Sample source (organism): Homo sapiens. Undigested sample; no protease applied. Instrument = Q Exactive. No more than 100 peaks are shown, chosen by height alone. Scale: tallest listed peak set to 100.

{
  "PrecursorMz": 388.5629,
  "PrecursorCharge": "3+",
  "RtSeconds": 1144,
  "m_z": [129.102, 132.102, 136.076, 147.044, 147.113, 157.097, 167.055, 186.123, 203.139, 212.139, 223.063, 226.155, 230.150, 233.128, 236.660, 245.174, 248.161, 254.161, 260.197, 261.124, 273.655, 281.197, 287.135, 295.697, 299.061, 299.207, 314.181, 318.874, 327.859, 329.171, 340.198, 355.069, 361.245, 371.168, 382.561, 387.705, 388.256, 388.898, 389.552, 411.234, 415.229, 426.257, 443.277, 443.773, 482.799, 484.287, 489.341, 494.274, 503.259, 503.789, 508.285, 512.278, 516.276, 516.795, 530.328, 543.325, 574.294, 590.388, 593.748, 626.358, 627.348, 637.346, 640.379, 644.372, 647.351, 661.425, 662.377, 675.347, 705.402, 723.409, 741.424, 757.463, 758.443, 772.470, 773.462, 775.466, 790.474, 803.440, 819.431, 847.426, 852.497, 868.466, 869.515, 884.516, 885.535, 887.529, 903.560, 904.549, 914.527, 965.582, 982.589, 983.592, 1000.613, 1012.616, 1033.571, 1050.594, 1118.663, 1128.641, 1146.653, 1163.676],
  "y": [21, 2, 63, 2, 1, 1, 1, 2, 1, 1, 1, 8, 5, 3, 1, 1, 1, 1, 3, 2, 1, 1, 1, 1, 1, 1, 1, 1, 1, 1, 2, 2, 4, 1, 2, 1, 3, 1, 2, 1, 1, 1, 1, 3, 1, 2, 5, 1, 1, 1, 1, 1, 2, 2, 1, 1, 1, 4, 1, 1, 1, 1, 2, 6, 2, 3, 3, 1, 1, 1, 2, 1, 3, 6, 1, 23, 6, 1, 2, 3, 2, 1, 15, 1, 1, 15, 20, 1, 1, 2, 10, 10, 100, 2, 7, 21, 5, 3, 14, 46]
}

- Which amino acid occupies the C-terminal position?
  The residue is leucine or isoleucine (L/I).

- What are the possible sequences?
  YPKNATKTKL - 99%

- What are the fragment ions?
  132.102 (y1); 136.076 (Y immonium); 212.139 (internal TK-H2O); 226.155 (internal PK); 230.150 (internal TK); 233.128 (a2); 236.660 (y4-NH3^2); 245.174 (y4^2); 260.197 (y2); 261.124 (b2); 287.135 (internal NAT); 295.697 (y5^2); 314.181 (internal KNA); 329.171 (b6-H2O^2); 340.198 (internal PKN); 361.245 (y3); 382.561 (p-H2O^3); 411.234 (internal PKNA); 415.229 (internal KNAT); 443.277 (y8-H2O^2); 443.773 (y8-NH3^2); 489.341 (y4); 503.259 (b4); 508.285 (b9-NH3^2); 516.795 (b9^2); 574.294 (b5); 590.388 (y5); 640.379 (internal PKNATK); 647.351 (a6); 661.425 (y6); 675.347 (b6); 757.463 (y7-H2O); 758.443 (y7-NH3); 775.466 (y7); 803.440 (b7); 903.560 (y8); 983.592 (y9-NH3); 1000.613 (y9); 1163.676 (p)

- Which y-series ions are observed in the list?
  y1, y2, y3, y4, y5, y6, y7, y8 and y9.

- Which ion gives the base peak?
  The signal at m/z 1000.613 is annotated y9: the last 9 residues (PKNATKTKL), charge 1+.